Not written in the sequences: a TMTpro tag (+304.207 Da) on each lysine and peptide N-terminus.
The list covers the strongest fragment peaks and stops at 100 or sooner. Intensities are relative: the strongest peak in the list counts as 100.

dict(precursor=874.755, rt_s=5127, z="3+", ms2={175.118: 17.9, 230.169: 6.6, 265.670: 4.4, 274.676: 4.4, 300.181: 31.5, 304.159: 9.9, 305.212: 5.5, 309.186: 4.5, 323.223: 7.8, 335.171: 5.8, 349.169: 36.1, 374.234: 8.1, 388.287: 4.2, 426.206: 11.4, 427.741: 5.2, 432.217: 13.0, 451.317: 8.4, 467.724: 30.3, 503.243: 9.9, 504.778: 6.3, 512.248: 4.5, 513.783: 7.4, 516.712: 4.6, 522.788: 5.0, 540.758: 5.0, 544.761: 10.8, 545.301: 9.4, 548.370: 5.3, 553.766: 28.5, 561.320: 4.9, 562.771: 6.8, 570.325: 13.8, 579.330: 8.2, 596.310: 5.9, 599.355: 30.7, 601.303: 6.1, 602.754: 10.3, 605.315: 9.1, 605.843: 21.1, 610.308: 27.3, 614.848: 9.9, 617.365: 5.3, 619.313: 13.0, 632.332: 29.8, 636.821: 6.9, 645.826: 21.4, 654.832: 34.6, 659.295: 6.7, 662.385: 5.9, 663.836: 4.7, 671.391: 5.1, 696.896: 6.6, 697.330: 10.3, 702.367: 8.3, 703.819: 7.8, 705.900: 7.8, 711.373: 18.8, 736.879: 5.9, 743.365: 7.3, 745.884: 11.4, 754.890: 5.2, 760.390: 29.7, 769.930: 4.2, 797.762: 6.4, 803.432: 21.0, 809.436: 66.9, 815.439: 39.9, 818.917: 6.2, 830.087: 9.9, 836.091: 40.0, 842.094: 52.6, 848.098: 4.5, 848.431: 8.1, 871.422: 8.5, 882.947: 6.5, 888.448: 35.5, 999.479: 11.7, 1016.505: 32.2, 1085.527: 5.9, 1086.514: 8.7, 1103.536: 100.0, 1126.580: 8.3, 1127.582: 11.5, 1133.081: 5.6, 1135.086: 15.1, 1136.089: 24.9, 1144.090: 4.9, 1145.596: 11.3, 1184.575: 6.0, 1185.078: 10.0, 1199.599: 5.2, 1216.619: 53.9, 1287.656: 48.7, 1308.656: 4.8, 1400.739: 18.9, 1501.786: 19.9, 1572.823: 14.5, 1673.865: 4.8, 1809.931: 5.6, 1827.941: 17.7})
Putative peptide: S[Phospho]RS[Phospho]PGTATLALSQQQSLQER [99%]
PTMs: phosphorylation on S1 and phosphorylation on S3; Theoretical neutral mass: 2621.2536 Da; Explained intensity: 51%; Observed mass: 2621.243 Da; Order not fixed by the main ion series: S1-S3, P4-G5
Matched peaks: 175.118 -> y1, 265.670 -> b2-H3PO4(2+), 304.159 -> y2, 305.212 -> tag ion, 349.169 -> b3-H3PO4(2+), 426.206 -> b5-H3PO4(2+), 432.217 -> y3, 512.248 -> b7-H3PO4(2+), 516.712 -> b6-H2O(2+), 545.301 -> y4, 562.771 -> b8-H3PO4(2+), 602.754 -> b8-H2O(2+), 619.313 -> b9-H3PO4(2+), 632.332 -> y5, 654.832 -> b10-H3PO4(2+), 659.295 -> b9-H2O(2+), 697.330 -> b3-H3PO4, 703.819 -> b10(2+), 711.373 -> b11-H3PO4(2+), 743.365 -> y6-NH3, 754.890 -> b12-H3PO4(2+), 760.390 -> y6, 818.917 -> b13-H3PO4(2+), 842.094 -> prec-H3PO4(3+), 871.422 -> y7-NH3, 882.947 -> b14-H3PO4(2+), 888.448 -> y7, 999.479 -> y8-NH3, 1016.505 -> y8, 1085.527 -> y9-H2O, 1086.514 -> y9-NH3, 1103.536 -> y9, 1199.599 -> y10-NH3, 1216.619 -> y10, 1287.656 -> y11, 1308.656 -> b10-H3PO4, 1400.739 -> y12, 1501.786 -> y13, 1572.823 -> y14, 1673.865 -> y15, 1809.931 -> y17-H2O, 1827.941 -> y17

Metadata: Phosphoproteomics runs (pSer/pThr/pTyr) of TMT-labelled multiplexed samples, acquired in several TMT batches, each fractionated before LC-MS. Enzyme used for proteolysis: trypsin. These are HCD spectra.